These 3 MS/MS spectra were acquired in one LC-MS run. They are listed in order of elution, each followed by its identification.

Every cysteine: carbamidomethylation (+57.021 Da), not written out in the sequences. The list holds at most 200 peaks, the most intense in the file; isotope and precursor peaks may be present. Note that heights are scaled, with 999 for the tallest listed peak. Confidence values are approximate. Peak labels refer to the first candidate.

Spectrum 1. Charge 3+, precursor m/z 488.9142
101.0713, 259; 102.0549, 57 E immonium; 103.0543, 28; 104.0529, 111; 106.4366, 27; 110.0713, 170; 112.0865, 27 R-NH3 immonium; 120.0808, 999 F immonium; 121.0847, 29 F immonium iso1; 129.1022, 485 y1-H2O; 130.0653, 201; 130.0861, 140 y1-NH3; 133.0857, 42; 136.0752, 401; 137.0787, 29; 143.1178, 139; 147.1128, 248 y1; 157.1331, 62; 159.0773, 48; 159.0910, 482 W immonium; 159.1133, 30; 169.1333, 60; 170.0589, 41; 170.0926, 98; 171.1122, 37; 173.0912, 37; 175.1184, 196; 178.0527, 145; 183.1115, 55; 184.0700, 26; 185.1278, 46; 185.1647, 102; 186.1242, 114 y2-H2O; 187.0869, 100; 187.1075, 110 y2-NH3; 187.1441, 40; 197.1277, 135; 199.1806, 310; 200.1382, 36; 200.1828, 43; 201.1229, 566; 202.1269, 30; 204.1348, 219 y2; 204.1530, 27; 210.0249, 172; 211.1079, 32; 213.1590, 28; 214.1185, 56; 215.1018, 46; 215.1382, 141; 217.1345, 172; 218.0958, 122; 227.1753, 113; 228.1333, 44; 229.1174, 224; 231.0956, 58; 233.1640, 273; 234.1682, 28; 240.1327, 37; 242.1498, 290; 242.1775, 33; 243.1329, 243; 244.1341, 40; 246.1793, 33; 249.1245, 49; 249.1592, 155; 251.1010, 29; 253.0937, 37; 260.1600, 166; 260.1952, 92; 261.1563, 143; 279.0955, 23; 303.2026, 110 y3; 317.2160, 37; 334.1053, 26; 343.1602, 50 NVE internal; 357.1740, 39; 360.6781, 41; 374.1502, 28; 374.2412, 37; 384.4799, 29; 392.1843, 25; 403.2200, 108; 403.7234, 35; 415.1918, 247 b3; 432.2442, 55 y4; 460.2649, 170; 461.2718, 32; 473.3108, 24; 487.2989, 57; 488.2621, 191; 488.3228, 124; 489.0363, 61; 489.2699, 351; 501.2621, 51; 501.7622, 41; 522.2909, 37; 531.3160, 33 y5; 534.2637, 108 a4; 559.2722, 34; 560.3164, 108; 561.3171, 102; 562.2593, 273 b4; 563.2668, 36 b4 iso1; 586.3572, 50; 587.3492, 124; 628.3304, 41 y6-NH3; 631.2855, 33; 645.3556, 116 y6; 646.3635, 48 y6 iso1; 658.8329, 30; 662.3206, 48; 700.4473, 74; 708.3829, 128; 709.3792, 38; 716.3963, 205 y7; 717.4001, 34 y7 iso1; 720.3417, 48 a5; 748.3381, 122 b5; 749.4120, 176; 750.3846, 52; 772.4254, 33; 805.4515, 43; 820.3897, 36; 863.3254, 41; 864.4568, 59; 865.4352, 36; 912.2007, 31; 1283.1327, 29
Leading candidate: REEFWANVEVGK picked at isotope +1, 0.99

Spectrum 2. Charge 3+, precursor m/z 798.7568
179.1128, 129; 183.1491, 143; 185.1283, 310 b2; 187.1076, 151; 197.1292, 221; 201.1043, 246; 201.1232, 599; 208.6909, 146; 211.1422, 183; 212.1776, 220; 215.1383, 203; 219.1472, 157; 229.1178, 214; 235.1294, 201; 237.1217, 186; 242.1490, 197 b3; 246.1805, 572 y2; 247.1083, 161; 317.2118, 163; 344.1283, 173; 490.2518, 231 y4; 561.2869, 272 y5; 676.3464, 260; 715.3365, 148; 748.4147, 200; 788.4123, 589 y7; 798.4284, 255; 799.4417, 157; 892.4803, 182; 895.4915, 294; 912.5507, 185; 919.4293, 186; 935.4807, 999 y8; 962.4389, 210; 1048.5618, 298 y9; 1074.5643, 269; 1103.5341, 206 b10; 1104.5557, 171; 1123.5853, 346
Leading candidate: AIGFENDKDILEIFNLAEDVK picked at isotope +1, 0.90

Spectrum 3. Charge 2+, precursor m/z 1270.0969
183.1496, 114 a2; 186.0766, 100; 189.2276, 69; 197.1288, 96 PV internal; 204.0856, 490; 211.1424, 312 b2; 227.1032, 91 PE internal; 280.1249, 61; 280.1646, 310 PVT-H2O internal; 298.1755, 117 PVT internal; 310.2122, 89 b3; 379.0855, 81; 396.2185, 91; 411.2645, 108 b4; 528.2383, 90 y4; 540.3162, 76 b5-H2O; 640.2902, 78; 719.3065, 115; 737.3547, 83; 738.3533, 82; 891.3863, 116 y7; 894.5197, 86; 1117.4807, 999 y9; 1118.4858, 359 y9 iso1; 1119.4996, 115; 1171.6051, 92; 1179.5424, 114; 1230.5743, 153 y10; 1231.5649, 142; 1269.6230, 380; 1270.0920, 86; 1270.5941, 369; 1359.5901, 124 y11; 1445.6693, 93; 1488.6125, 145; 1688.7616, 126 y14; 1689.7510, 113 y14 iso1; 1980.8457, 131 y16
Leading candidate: LPVTFYESLEELPEFTDYSMK picked at isotope +1, 0.99

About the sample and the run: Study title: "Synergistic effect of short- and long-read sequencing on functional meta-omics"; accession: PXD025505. The study compares short-read, long-read and hybrid metagenomic assemblies for gene and protein prediction. For one human fecal sample from a healthy volunteer, metatranscriptomic and metaproteomic data were used to check the metagenome-based protein predictions. The single metaproteomic run is searched against the predicted protein databases. Recorded for this sample: organism: human gut metagenome; material: feces; clinical group: healthy; extract: protein fraction from sequential DNA/RNA/protein extraction, in-gel tryptic digest. Digestion enzyme: trypsin. Mass spectrometer: Q Exactive HF.